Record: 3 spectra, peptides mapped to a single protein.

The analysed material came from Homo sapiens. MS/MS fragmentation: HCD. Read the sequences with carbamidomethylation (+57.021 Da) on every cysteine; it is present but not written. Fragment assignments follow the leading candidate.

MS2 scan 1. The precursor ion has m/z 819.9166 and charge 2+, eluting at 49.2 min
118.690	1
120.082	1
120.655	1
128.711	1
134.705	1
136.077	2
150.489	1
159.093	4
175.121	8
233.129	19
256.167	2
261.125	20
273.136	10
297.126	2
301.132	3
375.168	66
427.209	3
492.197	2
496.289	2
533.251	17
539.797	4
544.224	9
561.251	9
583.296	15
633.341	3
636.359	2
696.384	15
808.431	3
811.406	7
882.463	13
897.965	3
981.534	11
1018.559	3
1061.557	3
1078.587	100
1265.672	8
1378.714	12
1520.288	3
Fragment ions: 175.121 y1, 427.209 y3, 583.296 y5, 696.384 y6, 882.463 y7, 981.534 y8, 1078.587 y9, 539.797 y9^2, 1378.714 y11, 261.125 b2, 375.168 b3, 561.251 b4, 1061.557 y9-NH3, 544.224 b4-NH3, 233.129 a2, 811.406 precursor-NH3^2, 273.136 internal NW-CO, 301.132 internal NW, 136.077 imm Y, 159.093 imm W
Top candidate: PYNWPVWLGVHDR
Confidence: near certain

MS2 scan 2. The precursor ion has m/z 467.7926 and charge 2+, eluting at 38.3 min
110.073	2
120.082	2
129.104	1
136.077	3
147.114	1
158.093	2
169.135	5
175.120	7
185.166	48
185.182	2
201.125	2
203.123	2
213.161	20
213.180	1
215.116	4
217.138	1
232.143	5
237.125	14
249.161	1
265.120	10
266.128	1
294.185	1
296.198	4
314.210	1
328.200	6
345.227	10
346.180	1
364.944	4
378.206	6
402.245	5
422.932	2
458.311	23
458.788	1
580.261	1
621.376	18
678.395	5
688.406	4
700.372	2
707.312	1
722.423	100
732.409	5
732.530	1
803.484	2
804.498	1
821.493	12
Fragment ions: 175.120 y1, 232.143 y2, 345.227 y3, 458.311 y4, 621.376 y5, 722.423 y6, 821.493 y7, 213.161 b2, 314.210 b3, 158.093 y1-NH3, 215.116 y2-NH3, 328.200 y3-NH3, 803.484 y7-H2O, 402.245 y7-H2O^2, 296.198 b3-H2O, 185.166 a2, 458.788 precursor-H2O^2, 201.125 internal VT, 237.125 internal TY-CO, 265.120 internal TY, 378.206 internal TYI, 136.077 imm Y
Top candidate: IVTYILGR
Confidence: near certain

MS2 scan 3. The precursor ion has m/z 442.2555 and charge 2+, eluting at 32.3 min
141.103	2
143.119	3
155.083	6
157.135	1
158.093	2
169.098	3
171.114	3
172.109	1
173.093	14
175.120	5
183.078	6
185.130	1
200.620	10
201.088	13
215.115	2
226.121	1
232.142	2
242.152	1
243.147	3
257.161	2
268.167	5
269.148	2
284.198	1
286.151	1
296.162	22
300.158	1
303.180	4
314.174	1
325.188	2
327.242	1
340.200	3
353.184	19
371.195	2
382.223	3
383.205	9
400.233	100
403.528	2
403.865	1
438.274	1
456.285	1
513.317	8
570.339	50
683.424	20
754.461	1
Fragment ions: 175.120 y1, 232.142 y2, 303.180 y3, 400.233 y4, 200.620 y4^2, 513.317 y5, 257.161 y5^2, 570.339 y6, 683.424 y7, 754.461 y8, 201.088 b2, 314.174 b3, 371.195 b4, 158.093 y1-NH3, 215.115 y2-NH3, 286.151 y3-NH3, 382.223 y4-H2O, 383.205 y4-NH3, 183.078 b2-H2O, 296.162 b3-H2O, 353.184 b4-H2O, 173.093 a2, 141.103 internal PA-CO, 143.119 internal LG-CO, 157.135 internal AL-CO, 169.098 internal PA, 171.114 internal LG, 185.130 internal AL, 226.121 internal PAG, 242.152 internal ALG, 268.167 internal GLP, 284.198 internal LGL
Top candidate: EALGLPAGR
Confidence: near certain

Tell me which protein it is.
C-type lectin domain family 11 member A (CLEC11A, Q9Y240).

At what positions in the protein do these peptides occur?
EALGLPAGR (53-61), IVTYILGR (107-114), PYNWPVWLGVHDR (233-245).

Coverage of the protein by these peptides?
They account for 30 of the protein's 323 residues (9%).